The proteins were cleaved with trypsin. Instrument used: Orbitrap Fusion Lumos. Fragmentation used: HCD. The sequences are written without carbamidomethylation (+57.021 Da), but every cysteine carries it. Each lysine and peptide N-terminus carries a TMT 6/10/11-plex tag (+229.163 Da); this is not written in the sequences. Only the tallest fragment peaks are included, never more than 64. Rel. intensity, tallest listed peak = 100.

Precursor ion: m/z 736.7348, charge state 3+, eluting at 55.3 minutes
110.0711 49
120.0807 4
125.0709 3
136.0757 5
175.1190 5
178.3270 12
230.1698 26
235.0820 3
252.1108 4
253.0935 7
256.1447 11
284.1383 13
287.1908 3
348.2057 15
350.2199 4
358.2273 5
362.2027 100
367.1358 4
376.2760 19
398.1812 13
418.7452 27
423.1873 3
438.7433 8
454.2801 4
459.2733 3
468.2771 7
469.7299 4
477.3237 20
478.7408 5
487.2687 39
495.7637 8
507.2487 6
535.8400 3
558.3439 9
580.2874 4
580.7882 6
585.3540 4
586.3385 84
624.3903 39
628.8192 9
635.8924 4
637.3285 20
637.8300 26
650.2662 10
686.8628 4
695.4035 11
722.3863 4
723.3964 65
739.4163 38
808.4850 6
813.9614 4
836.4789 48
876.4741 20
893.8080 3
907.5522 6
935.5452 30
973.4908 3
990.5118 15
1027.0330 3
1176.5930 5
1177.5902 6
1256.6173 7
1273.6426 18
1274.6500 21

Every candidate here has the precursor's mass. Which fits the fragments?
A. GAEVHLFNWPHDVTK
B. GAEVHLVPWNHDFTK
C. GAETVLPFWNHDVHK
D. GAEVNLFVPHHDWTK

GAEVHLVPWNHDFTK, labeled B. Matching b and y ions: 11 for A, 22 for B, 4 for C and 6 for D.

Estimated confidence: very high, 99%
Matched peaks: {"H immonium": 110.0711, "F immonium": 120.0807, "cleaved tag": 230.1698, "internal-NH": 252.1108, "internal-HD": 253.0935, "internal-PW-CO": 256.1447, "internal-PW": 284.1383, "b(1)": 287.1908, "internal-VHL": 350.2199, "b(2)": 358.2273, "b(5)^2+": 362.2027, "internal-NHD": 367.1358, "y(1)": 376.2760, "internal-PWN": 398.1812, "b(6)^2+": 418.7452, "y(5)^2+": 438.7433, "a(3)": 459.2733, "b(7)^2+": 468.2771, "y(2)": 477.3237, "b(3)": 487.2687, "y(6)^2+": 495.7637, "a(4)": 558.3439, "y(7)-NH3^2+": 580.2874, "b(4)": 586.3385, "y(3)": 624.3903, "y(8)-NH3^2+": 628.8192, "y(8)^2+": 637.3285, "y(8)^2+ M+1": 637.8300, "internal-PWNHD": 650.2662, "y(9)^2+": 686.8628, "a(5)": 695.4035, "y(4)-NH3": 722.3863, "b(5)": 723.3964, "y(4)": 739.4163, "a(6)": 808.4850, "b(6)": 836.4789, "y(5)": 876.4741, "a(7)": 907.5522, "b(7)": 935.5452, "y(6)-NH3": 973.4908, "y(6)": 990.5118, "y(7)": 1176.5930, "y(7) M+1": 1177.5902, "y(8)-NH3": 1256.6173, "y(8)": 1273.6426, "y(8) M+1": 1274.6500}